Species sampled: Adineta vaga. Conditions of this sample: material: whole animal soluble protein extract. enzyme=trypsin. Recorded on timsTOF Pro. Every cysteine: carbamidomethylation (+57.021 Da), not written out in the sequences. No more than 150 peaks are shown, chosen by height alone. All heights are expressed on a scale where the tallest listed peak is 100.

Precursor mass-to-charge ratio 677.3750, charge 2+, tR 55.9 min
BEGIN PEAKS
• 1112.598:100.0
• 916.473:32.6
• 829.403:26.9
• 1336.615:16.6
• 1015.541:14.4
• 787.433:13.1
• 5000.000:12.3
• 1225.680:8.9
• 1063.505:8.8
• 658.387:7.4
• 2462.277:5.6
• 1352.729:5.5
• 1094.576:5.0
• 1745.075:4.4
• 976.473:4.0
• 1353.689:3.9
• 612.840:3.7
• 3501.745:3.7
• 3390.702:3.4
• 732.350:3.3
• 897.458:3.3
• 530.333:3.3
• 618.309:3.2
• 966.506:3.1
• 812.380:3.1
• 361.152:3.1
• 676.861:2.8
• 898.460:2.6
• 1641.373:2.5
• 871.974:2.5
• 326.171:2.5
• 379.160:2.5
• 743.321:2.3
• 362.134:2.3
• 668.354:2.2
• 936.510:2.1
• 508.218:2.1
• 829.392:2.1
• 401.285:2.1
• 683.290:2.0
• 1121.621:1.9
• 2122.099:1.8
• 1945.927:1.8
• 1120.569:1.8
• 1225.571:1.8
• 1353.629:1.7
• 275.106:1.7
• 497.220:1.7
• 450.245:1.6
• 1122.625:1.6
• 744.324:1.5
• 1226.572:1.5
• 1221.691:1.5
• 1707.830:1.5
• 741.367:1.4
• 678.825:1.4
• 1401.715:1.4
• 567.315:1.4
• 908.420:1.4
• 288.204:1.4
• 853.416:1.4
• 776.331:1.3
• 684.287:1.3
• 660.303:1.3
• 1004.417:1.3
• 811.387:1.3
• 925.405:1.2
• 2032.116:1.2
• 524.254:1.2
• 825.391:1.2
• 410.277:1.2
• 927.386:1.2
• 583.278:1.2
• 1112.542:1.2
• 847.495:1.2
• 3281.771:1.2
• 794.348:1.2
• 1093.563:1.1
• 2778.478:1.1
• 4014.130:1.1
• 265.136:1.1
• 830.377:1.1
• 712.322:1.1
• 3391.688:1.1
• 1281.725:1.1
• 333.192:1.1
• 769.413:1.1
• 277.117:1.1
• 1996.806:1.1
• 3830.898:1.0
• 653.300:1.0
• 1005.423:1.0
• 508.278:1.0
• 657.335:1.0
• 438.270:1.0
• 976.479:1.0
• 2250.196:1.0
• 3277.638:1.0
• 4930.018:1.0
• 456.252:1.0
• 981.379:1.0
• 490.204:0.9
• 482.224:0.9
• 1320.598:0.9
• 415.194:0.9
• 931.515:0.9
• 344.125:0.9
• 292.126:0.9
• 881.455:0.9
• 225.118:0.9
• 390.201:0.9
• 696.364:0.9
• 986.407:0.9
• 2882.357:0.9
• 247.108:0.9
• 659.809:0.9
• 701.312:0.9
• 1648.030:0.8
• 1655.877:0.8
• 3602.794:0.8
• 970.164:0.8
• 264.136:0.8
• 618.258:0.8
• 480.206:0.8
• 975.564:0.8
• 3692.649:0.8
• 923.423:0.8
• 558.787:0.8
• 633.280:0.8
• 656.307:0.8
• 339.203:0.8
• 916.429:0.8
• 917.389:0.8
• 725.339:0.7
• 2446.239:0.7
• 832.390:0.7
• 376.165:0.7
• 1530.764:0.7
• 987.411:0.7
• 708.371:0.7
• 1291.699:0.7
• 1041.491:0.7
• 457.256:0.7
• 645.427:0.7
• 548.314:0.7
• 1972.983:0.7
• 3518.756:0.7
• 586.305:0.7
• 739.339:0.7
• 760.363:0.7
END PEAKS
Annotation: 288.204 (y2 +LR), 401.285 (y3 +L), 530.333 (y4 +E), 658.387 (y5 +Q), 787.433 (y6 +E), 916.473 (y7 +E), 1015.541 (y8 +V), 508.278 (y8 2+), 1112.598 (y9 +P), 1225.680 (y10 +L), 339.203 (b4), 438.270 (b5 +V), 567.315 (b6 +E), 696.364 (b7 +E), 769.413 (y6-H2O), 1094.576 (y9-H2O), 410.277 (a5), 326.171 (int(PVE)), 583.278 (int(PVEEQ))
Peptide candidates:
#1 AGLPVEEQELLR (prob. 99%)
Mods: none; Theoretical neutral mass: 1352.7300 Da; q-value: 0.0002; Observed mass: 1352.735 Da; Order not fixed by the main ion series: A1-G2, L11-R12